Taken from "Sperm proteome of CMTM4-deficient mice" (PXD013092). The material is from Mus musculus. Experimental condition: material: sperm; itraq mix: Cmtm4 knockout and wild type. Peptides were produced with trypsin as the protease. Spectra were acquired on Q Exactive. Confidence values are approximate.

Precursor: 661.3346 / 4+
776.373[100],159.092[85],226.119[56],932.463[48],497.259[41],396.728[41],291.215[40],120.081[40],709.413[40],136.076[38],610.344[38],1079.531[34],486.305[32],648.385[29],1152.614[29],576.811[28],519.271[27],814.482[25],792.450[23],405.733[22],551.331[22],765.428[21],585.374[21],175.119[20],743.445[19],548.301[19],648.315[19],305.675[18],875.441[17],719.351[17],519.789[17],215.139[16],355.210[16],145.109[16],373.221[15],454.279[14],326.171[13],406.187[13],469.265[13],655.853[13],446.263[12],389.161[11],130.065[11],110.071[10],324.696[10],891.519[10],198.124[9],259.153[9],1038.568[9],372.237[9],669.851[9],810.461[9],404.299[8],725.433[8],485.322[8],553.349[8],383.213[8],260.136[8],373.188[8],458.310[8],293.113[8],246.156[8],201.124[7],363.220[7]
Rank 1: (itraq4)-TNHLVTVEGGWPQFGVGAEIC(cam)AR, confident, 99%
Elemental formula: C114[13C]3H180N33[15N]O34S; Calculated mass: 2641.3193 Da; Precursor error: -3.8 ppm; Backbone bonds with an ion: 18 of 22; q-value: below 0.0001; Protein match: Pyruvate dehydrogenase E1 component subunit beta, mitochondrial (Pdhb, Q9D051); Organism: Mus musculus; Order not shown by the fragments: N2-H3, V7-E8, P12-Q13, C21-A22
Ions assigned: y7 776.373; W immonium 159.092; int(PQ) 226.119; y9 932.463; b3 497.259; b6-H2O++ 396.728; F immonium 120.081; b5 709.413; b4 610.344; y10 1079.531; b10 1152.614; b10++ 576.811; y4 519.271; b6-H2O 792.450; b6++ 405.733; y1 175.119; b9++ 548.301; y5 648.315; b4++ 305.675; y8 875.441; y6 719.351; b8++ 519.789; b5++ 355.210; intact tag 145.109; y3 406.187; a3 469.265; b7-H2O++ 446.263; y3-NH3 389.161; H immonium 110.071; b7-H2O 891.519; int(PQ-CO) 198.124; b8 1038.568; b11++ 669.851; b6 810.461; y4++ 260.136; int(PQF) 373.188; b1 246.156; int(VT) 201.124